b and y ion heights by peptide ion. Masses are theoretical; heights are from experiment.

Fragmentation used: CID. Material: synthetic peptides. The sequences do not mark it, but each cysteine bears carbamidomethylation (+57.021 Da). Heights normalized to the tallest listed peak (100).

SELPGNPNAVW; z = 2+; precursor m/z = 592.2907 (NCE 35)
- m=205.097 h=57 y1
- m=217.082 h=24 b2
- m=304.166 h=7 y2
- m=330.166 h=43 b3
- m=375.203 h=7 y3
- m=427.219 h=14 b4
- m=484.240 h=8 b5
- m=489.246 h=34 y4
- m=586.298 h=21 y5
- m=598.283 h=10 b6
- m=695.336 h=14 b7
- m=700.341 h=12 y6
- m=757.363 h=8 y7
- m=809.379 h=13 b8
- m=854.416 h=100 y8
- m=880.416 h=7 b9
- m=967.500 h=2 y9
- m=979.484 h=82 b10

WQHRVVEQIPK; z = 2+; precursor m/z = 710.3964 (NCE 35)
- m=244.166 h=27 y2
- m=315.145 h=1 b2
- m=354.190 h=1 b5^2
- m=357.213 h=3 y6^2
- m=357.250 h=3 y3
- m=403.725 h=1 b6^2
- m=452.204 h=1 b3
- m=468.246 h=7 b7^2
- m=485.308 h=10 y4
- m=532.275 h=52 b8^2
- m=553.327 h=5 y9^2
- m=588.817 h=33 b9^2
- m=608.305 h=3 b4
- m=614.351 h=6 y5
- m=617.357 h=2 y10^2
- m=637.344 h=9 b10^2
- m=713.419 h=1 y6
- m=806.442 h=8 b6
- m=812.488 h=2 y7
- m=935.485 h=22 b7
- m=968.589 h=2 y8
- m=1063.543 h=11 b8
- m=1105.648 h=4 y9
- m=1176.627 h=100 b9
- m=1273.680 h=1 b10

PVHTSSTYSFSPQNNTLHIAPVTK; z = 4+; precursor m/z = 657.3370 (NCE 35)
- m=197.128 h=1 b2
- m=218.121 h=1 b4^2
- m=248.160 h=1 y2
- m=255.825 h=1 y7^3
- m=258.163 h=1 y5^2
- m=261.637 h=1 b5^2
- m=305.153 h=1 b6^2
- m=327.203 h=1 y9^3
- m=334.187 h=1 b3
- m=347.229 h=1 y3
- m=365.217 h=1 y10^3
- m=383.235 h=1 y7^2
- m=403.231 h=1 y11^3
- m=435.235 h=1 b4
- m=437.209 h=3 b8^2
- m=444.282 h=1 y4
- m=445.917 h=1 y12^3
- m=478.268 h=27 y13^3
- m=480.725 h=6 b9^2
- m=490.300 h=1 y9^2
- m=507.279 h=20 y14^3
- m=515.319 h=3 y5
- m=522.267 h=1 b5
- m=547.322 h=1 y10^2
- m=554.259 h=7 b10^2
- m=556.302 h=7 y15^3
- m=585.313 h=9 y16^3
- m=597.775 h=28 b11^2
- m=604.343 h=8 y11^2
- m=609.299 h=3 b6
- m=628.403 h=3 y6
- m=639.667 h=22 y17^3
- m=646.301 h=2 b12^2
- m=668.373 h=2 y12^2
- m=673.350 h=1 y18^3
- m=702.360 h=1 y19^3
- m=710.331 h=4 b13^2
- m=710.347 h=4 b7
- m=716.899 h=100 y13^2
- m=728.355 h=1 b20^3
- m=731.371 h=1 y20^3
- m=760.415 h=48 y14^2
- m=760.706 h=48 b21^3
- m=765.053 h=2 y21^3
- m=765.462 h=2 y7
- m=767.352 h=1 b14^2
- m=793.729 h=1 b22^3
- m=827.412 h=1 b23^3
- m=833.949 h=18 y15^2
- m=843.763 h=1 y23^3
- m=873.410 h=6 b8
- m=877.465 h=18 y16^2
- m=878.546 h=4 y8
- m=931.439 h=2 b17^2
- m=958.997 h=2 y17^2
- m=960.442 h=4 b9
- m=979.594 h=1 y9
- m=999.969 h=1 b18^2
- m=1009.521 h=1 y18^2
- m=1093.636 h=1 y10
- m=1096.553 h=1 y20^2
- m=1107.510 h=3 b10
- m=1140.556 h=1 b21^2
- m=1147.077 h=1 y21^2
- m=1194.543 h=4 b11
- m=1207.679 h=1 y11
- m=1335.738 h=1 y12

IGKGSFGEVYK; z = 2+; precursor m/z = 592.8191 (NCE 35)
- m=171.113 h=1 b2
- m=222.134 h=1 b5^2
- m=299.208 h=5 b3
- m=310.176 h=11 y2
- m=324.179 h=1 b7^2
- m=356.229 h=5 b4
- m=409.245 h=10 y3
- m=415.208 h=1 y7^2
- m=438.235 h=1 b9^2
- m=443.261 h=5 b5
- m=507.766 h=77 y9^2
- m=519.766 h=10 b10^2
- m=536.277 h=86 y10^2
- m=538.287 h=2 y4
- m=595.309 h=1 y5
- m=647.351 h=1 b7
- m=742.377 h=12 y6
- m=776.394 h=9 b8
- m=829.409 h=19 y7
- m=875.462 h=16 b9
- m=886.430 h=100 y8
- m=1014.525 h=3 y9
- m=1038.526 h=15 b10
- m=1071.547 h=5 y10

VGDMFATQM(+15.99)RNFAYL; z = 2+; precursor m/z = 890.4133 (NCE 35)
- m=272.124 h=1 b3
- m=295.165 h=5 y2
- m=366.202 h=2 y3
- m=403.165 h=1 b4
- m=513.271 h=3 y4
- m=550.233 h=5 b5
- m=577.260 h=1 b10^2
- m=580.282 h=1 y9^2
- m=615.800 h=2 y10^2
- m=621.270 h=6 b6
- m=627.314 h=2 y5
- m=634.282 h=6 b11^2
- m=689.335 h=5 y11^2
- m=707.816 h=32 b12^2
- m=722.318 h=7 b7
- m=743.334 h=94 b13^2
- m=754.855 h=2 y12^2
- m=783.415 h=10 y6
- m=824.866 h=100 b14^2
- m=840.879 h=2 y14^2
- m=850.376 h=8 b8
- m=930.450 h=11 y7
- m=997.412 h=3 b9
- m=1058.509 h=9 y8
- m=1153.513 h=5 b10
- m=1159.556 h=15 y9
- m=1230.594 h=13 y10
- m=1267.556 h=7 b11
- m=1377.662 h=4 y11
- m=1414.624 h=9 b12
- m=1485.661 h=13 b13
- m=1508.703 h=1 y12

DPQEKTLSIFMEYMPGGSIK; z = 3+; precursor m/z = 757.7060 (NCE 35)
- m=213.087 h=1 b2
- m=231.140 h=1 y5^2
- m=260.197 h=3 y2
- m=341.146 h=2 b3
- m=345.186 h=4 y7^2
- m=347.229 h=3 y3
- m=350.169 h=1 b6^2
- m=404.250 h=3 y4
- m=450.227 h=2 b8^2
- m=461.272 h=3 y5
- m=470.188 h=5 b4
- m=491.239 h=3 y9^2
- m=506.769 h=3 b9^2
- m=556.759 h=12 y10^2
- m=558.325 h=100 y6
- m=580.303 h=19 b10^2
- m=598.283 h=6 b5
- m=630.294 h=19 y11^2
- m=645.824 h=14 b11^2
- m=686.836 h=19 y12^2
- m=689.365 h=55 y7
- m=710.345 h=34 b12^2
- m=730.352 h=30 y13^2
- m=791.877 h=57 b13^2
- m=812.415 h=7 b7
- m=837.417 h=4 y15^2
- m=852.428 h=60 y8
- m=857.397 h=55 b14^2
- m=899.447 h=8 b8
- m=901.465 h=7 y16^2
- m=905.923 h=5 b15^2
- m=934.434 h=9 b16^2
- m=962.945 h=7 b17^2
- m=965.986 h=9 y17^2
- m=981.471 h=35 y9
- m=1006.461 h=9 b18^2
- m=1012.531 h=17 b9
- m=1063.003 h=10 b19^2
- m=1078.542 h=3 y19^2
- m=1112.511 h=14 y10
- m=1159.599 h=11 b10
- m=1259.580 h=4 y11
- m=1290.640 h=3 b11
- m=1372.664 h=1 y12
- m=1419.682 h=1 b12
- m=1459.696 h=1 y13
- m=1582.746 h=1 b13
- m=1713.786 h=1 b14

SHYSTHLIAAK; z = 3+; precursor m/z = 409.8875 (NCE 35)
- m=145.097 h=1 y3^2
- m=147.113 h=4 y1
- m=218.150 h=3 y2
- m=225.098 h=28 b2
- m=238.100 h=1 b4^2
- m=258.181 h=1 y5^2
- m=288.624 h=1 b5^2
- m=289.187 h=7 y3
- m=326.711 h=11 y6^2
- m=357.154 h=28 b6^2
- m=377.235 h=6 y7^2
- m=388.162 h=7 b3
- m=402.271 h=22 y4
- m=413.696 h=5 b7^2
- m=420.751 h=10 y8^2
- m=470.238 h=14 b8^2
- m=475.194 h=2 b4
- m=502.282 h=100 y9^2
- m=505.756 h=17 b9^2
- m=515.355 h=24 y5
- m=541.275 h=8 b10^2
- m=570.812 h=2 y10^2
- m=576.241 h=2 b5
- m=652.414 h=3 y6
- m=713.300 h=6 b6
- m=753.462 h=2 y7
- m=826.384 h=1 b7
- m=840.494 h=1 y8
- m=939.468 h=1 b8
- m=1003.557 h=1 y9
- m=1010.505 h=1 b9

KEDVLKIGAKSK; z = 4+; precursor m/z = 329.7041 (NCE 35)
- m=117.576 h=1 y2^2
- m=145.097 h=1 y4^3
- m=147.113 h=1 y1
- m=164.104 h=1 y5^3
- m=181.624 h=1 y3^2
- m=187.090 h=1 b3^2
- m=201.799 h=1 y6^3
- m=217.142 h=2 y4^2
- m=234.145 h=7 y2
- m=236.624 h=1 b4^2
- m=238.478 h=1 b6^3
- m=244.497 h=2 y7^3
- m=245.653 h=3 y5^2
- m=258.145 h=1 b2
- m=276.173 h=1 b7^3
- m=282.192 h=5 y8^3
- m=293.166 h=1 b5^2
- m=295.180 h=1 b8^3
- m=302.195 h=11 y6^2
- m=315.215 h=100 y9^3
- m=318.859 h=1 b9^3
- m=353.557 h=4 y10^3
- m=357.213 h=11 b6^2
- m=361.557 h=1 b10^3
- m=362.240 h=4 y3
- m=366.242 h=30 y7^2
- m=373.172 h=8 b3
- m=390.568 h=81 b11^3
- m=396.571 h=11 y11^3
- m=413.755 h=8 b7^2
- m=422.784 h=26 y8^2
- m=442.266 h=1 b8^2
- m=472.240 h=6 b4
- m=472.319 h=6 y9^2
- m=477.785 h=1 b9^2
- m=490.298 h=7 y5
- m=529.832 h=1 y10^2
- m=585.324 h=3 b5
- m=585.348 h=3 b11^2
- m=594.353 h=1 y11^2
- m=603.382 h=6 y6
- m=713.419 h=1 b6
- m=731.477 h=1 y7
- m=826.503 h=1 b7
- m=954.562 h=1 b9

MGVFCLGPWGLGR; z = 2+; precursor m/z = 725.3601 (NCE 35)
- m=232.140 h=5 y2
- m=288.138 h=8 b3
- m=343.193 h=1 y6^2
- m=345.224 h=3 y3
- m=402.246 h=13 y4
- m=428.245 h=1 y8^2
- m=435.206 h=4 b4
- m=508.261 h=2 y9^2
- m=581.795 h=19 y10^2
- m=588.325 h=3 y5
- m=595.237 h=8 b5
- m=631.329 h=5 y11^2
- m=659.840 h=3 y12^2
- m=685.378 h=40 y6
- m=708.321 h=31 b6
- m=742.399 h=100 y7
- m=765.342 h=11 b7
- m=855.484 h=36 y8
- m=862.395 h=1 b8
- m=1015.514 h=38 y9
- m=1048.474 h=10 b9
- m=1105.496 h=2 b10
- m=1162.583 h=23 y10
- m=1218.580 h=13 b11
- m=1261.651 h=1 y11
- m=1275.601 h=2 b12
- m=1318.672 h=1 y12

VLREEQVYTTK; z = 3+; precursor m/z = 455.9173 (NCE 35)
- m=147.113 h=1 y1
- m=175.108 h=1 y3^2
- m=185.134 h=11 b3^2
- m=213.160 h=8 b2
- m=248.160 h=2 y2
- m=249.655 h=1 b4^2
- m=256.639 h=5 y4^2
- m=306.174 h=5 y5^2
- m=314.177 h=5 b5^2
- m=349.208 h=13 y3
- m=369.261 h=16 b3
- m=370.203 h=4 y6^2
- m=378.206 h=40 b6^2
- m=427.740 h=21 b7^2
- m=434.724 h=1 y7^2
- m=498.303 h=2 b4
- m=499.245 h=1 y8^2
- m=509.272 h=4 b8^2
- m=512.271 h=77 y4
- m=559.796 h=2 b9^2
- m=577.296 h=100 y9^2
- m=610.320 h=1 b10^2
- m=611.340 h=40 y5
- m=627.346 h=8 b5
- m=633.838 h=59 y10^2
- m=739.398 h=5 y6
- m=755.405 h=25 b6
- m=854.473 h=6 b7
- m=868.441 h=1 y7
- m=997.484 h=1 y8
- m=1017.536 h=1 b8